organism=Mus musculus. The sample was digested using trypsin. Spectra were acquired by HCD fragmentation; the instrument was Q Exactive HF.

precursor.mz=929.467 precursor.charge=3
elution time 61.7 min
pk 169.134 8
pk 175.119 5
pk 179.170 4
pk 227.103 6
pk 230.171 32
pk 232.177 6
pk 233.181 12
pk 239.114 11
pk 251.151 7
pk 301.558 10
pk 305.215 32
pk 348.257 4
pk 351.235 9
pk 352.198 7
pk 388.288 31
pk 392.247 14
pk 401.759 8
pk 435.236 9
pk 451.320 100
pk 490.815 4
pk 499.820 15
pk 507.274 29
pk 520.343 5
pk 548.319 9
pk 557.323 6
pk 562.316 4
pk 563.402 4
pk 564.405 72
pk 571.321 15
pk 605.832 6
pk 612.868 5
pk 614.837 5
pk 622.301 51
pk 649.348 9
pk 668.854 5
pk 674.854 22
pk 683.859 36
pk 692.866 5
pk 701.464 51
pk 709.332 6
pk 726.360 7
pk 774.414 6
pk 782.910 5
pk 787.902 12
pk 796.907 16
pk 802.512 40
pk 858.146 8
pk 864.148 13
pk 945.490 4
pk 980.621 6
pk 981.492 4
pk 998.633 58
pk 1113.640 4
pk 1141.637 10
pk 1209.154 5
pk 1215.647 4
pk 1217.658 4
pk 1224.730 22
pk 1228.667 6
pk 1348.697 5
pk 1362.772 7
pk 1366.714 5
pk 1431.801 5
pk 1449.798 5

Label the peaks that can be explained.
| m/z | ion |
|---|---|
| 451.320 | y1 |
| 564.405 | y2 |
| 701.464 | y3 |
| 351.235 | y3(2+) |
| 802.512 | y4 |
| 401.759 | y4(2+) |
| 998.633 | y6 |
| 499.820 | y6(2+) |
| 1224.730 | y8 |
| 612.868 | y8(2+) |
| 392.247 | b1 |
| 507.274 | b2 |
| 622.301 | b3 |
| 709.332 | b4 |
| 1141.637 | b5 |
| 571.321 | b5(2+) |
| 1228.667 | b6 |
| 614.837 | b6(2+) |
| 980.621 | y6-18 |
| 490.815 | y6-18(2+) |
| 562.316 | b5-18(2+) |
| 605.832 | b6-18(2+) |
| 649.348 | b7-98(2+) |
| 1113.640 | a5 |
| 227.103 | internal-PE |
| 239.114 | internal-TH |
| 251.151 | internal-HL |
| 352.198 | internal-THL |
| 435.236 | internal-PVTH |
| 520.343 | internal-SK[TMTpro] |
| 548.319 | internal-PVTHL |
| 305.215 | tag ion |

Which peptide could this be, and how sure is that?
1) [TMTpro]-SDDSK[TMTpro]SS[Phospho]S[Phospho]PEPVTHLK[TMTpro] (probable)
2) [TMTpro]-SDDSK[TMTpro]S[Phospho]SS[Phospho]PEPVTHLK[TMTpro] (outside chance)

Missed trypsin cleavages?
Missed cleavages: 1; C-terminal to K5.